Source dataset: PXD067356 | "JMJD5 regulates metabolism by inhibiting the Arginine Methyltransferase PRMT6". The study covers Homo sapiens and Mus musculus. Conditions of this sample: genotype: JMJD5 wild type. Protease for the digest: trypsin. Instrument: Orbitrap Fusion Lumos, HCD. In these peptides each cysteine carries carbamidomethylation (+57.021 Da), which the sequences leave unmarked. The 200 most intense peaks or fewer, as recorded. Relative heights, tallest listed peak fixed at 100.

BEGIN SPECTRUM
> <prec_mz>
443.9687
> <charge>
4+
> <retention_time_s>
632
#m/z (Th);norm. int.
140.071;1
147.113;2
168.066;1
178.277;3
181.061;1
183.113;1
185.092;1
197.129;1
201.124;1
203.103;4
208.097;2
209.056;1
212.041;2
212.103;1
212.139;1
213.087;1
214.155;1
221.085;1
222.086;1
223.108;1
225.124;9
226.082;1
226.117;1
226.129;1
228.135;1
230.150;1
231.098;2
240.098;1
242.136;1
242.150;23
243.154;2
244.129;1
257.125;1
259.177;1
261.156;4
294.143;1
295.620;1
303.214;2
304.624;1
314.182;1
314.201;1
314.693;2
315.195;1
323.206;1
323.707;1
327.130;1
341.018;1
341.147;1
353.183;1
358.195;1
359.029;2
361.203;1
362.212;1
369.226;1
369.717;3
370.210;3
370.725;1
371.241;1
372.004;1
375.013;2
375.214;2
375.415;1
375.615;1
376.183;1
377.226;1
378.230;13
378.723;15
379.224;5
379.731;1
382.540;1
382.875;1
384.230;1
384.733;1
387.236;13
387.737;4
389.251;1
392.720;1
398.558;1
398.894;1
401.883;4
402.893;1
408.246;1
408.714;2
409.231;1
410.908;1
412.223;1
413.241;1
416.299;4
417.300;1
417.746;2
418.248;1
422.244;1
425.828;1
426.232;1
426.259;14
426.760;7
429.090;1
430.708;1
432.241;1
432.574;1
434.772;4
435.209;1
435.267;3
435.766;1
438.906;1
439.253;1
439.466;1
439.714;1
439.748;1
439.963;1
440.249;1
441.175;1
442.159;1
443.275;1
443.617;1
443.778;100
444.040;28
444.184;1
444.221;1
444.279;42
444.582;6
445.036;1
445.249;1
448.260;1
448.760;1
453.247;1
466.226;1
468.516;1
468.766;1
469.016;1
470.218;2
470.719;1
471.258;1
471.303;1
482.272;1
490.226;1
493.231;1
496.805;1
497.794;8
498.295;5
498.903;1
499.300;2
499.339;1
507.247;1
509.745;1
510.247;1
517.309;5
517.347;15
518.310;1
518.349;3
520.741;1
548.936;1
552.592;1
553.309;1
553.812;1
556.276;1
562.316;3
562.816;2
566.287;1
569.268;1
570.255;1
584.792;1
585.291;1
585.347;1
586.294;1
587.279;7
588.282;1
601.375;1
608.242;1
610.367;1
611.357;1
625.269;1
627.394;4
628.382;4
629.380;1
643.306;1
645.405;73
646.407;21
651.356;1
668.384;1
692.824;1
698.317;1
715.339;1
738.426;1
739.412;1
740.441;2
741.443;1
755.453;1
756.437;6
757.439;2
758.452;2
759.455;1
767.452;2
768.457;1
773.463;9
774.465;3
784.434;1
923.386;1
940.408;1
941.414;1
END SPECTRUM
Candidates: {"QNENRLSDTKPNDNK": "90%"}
Modified residues: none
Precursor error: +0.4 ppm
Cleavages seen: 11 of 14
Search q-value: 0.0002
Taxon: Homo sapiens
Neutral mass: 1771.846 Da
What each peak is: y5 at 587.279, y2 at 261.156, y1 at 147.113, b8-H2O++ at 470.218, y7++ at 408.714, y9++ at 509.745, y5 13C at 588.282, y5++ at 294.143, precursor-NH3++++ at 439.714, b5-NH3 at 625.269, y4 at 490.226, precursor-H2O++++ at 439.466, y5-NH3 at 570.255, b8-NH3 at 940.408, b8-H2O++ 13C at 470.719, b2-NH3 at 226.082, y8++ at 466.226, y2-NH3 at 244.129, b9-H2O++ at 520.741, b10-H2O++ at 584.792, b10-H2O++ 13C at 585.291, y6++ at 358.195, precursor-NH3++++ 13C at 439.963, y10++ at 566.287, y3 at 376.183, y9++ 13C at 510.247, y14+++ at 548.936, b8-NH3 13C at 941.414, y5-H2O at 569.268
Apparently also in the isolation window: LQQTLRK/2 at m/z 443.78, with b2 at 242.150, y2 at 303.214, b3 at 370.210, y3 at 416.299, b4 at 471.258, y4 at 517.347, y5 at 645.405, b6 at 740.441, y6 at 773.463